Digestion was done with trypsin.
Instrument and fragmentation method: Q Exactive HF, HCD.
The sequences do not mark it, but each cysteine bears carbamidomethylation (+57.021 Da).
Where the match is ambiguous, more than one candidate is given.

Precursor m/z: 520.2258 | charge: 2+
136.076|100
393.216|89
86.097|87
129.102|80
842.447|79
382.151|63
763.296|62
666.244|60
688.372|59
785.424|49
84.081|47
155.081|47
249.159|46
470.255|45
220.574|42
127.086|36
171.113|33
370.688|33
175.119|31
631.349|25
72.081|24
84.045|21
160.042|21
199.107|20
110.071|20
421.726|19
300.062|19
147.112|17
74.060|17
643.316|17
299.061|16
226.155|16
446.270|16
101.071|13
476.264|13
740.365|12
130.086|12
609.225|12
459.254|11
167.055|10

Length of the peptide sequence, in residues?
It has 8 residues.

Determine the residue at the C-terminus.
Arginine (R)

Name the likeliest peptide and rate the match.
YLPGCCNR - confident, 98%

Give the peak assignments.
m/z 175.119: y1
m/z 609.225: y4
m/z 666.244: y5
m/z 763.296: y6
m/z 382.151: y6^2
m/z 249.159: a2
m/z 86.097: imm(L/I)
m/z 136.076: imm(Y)